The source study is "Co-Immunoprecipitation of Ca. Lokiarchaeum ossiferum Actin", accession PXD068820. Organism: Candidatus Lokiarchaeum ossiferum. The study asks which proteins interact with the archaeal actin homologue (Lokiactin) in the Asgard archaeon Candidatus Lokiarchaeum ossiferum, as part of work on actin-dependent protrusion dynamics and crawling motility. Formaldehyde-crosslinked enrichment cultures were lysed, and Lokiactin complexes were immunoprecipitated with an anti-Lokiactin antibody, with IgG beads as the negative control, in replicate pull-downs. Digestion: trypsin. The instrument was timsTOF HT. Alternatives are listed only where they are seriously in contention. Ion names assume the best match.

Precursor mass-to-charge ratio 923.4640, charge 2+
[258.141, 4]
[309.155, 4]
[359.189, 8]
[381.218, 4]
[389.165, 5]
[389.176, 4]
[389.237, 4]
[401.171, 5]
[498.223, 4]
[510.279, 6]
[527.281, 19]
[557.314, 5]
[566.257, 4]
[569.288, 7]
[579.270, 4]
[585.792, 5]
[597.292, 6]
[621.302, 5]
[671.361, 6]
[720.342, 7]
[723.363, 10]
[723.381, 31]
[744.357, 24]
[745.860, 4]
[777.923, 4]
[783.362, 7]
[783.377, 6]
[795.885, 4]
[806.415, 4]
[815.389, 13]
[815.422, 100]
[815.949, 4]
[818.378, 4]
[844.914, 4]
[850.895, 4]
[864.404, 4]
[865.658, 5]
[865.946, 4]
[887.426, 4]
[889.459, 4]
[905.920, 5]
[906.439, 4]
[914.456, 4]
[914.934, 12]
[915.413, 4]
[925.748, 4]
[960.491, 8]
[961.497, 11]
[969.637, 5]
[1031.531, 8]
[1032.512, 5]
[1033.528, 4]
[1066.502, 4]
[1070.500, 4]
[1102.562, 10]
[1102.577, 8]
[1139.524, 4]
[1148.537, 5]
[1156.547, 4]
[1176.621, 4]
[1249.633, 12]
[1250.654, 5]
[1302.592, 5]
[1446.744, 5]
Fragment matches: 389.24 y_3 | 889.46 y_7 | 960.49 y_8 | 1031.53 y_9 | 1102.56 y_10 | 1249.63 y_11 | 723.38 y_13²⁺ | 815.42 y_15²⁺ | 865.95 y_16²⁺ | 401.17 b_4 | 498.22 b_5 | 597.29 b_6 | 744.36 b_7 | 815.39 b_8 | 258.14 y_2-H2O | 806.42 y_15-H2O²⁺ | 579.27 b_6-H2O | 914.46 precursor-H2O²⁺ | 914.93 precursor-NH3²⁺
Potential peptides:
1. DTPSPVFAAAEEEILEK | 0.99
Elemental formula: C82H128N18O30
Share of listed intensity explained: 52%
Organism: Candidatus Lokiarchaeum
Precursor neutral mass: 1844.913 Da
Order not fixed by the main ion series: P3-S4, E11-I14, L15-K17